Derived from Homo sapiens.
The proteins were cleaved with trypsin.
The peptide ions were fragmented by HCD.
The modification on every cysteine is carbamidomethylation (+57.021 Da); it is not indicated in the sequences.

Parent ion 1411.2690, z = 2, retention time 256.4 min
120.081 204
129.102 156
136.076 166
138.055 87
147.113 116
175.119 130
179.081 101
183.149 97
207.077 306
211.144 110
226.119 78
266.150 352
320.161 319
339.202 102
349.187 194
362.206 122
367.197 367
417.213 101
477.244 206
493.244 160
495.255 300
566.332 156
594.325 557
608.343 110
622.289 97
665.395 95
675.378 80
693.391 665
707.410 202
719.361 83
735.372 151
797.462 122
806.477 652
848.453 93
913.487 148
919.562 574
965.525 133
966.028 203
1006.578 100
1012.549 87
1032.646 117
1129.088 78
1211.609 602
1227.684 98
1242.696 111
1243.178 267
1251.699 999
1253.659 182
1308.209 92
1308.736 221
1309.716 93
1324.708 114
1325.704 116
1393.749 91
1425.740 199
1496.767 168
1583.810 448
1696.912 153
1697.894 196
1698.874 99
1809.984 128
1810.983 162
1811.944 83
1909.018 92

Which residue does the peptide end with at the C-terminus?
The residue is lysine (K).

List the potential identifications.
(+43.01)-YLPPATQVVLISATLPHEILEMTNK [confident]

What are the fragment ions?
* 1251.699 = y23 2+
* 1211.609 = y10
* 594.325 = int. PPATQV
* 1583.810 = y14
* 367.197 = int. PPAT
* 266.150 = int. PPA
* 320.161 = b2
* 207.077 = b1
* 495.255 = int. PPATQ
* 1243.178 = y23-NH3 2+
* 1308.736 = b12-NH3
* 477.244 = int. LPHE
* 1425.740 = y12
* 1496.767 = y13
* 136.076 = Imm-Y
* 1810.983 = y16 isotope
* 493.244 = y4
* 129.102 = y1-H2O
* 1696.912 = y15
* 735.372 = y6
* 913.487 = b8
* 1809.984 = y16
* 362.206 = y3
* 147.113 = y1
* 1325.704 = y11 isotope
* 1324.708 = y11
* 1242.696 = y23-H2O 2+
* 211.144 = int. LP
* 417.213 = b3
* 179.081 = a1
* 183.149 = int. LP-CO
* 622.289 = y5
* 848.453 = y7
* 1909.018 = y17
* 1308.209 = y24 2+
* 1012.549 = b9

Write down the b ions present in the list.
b1, b2, b3, b8 and b9.

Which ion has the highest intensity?
That's y23 2+ at m/z 1251.699, in other words the last 23 residues (PPATQVVLISATLPHEILEMTNK), charge 2+.

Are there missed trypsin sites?
The peptide contains none.

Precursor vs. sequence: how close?
We calculate m/z 1411.2621, so the error is +4.9 ppm.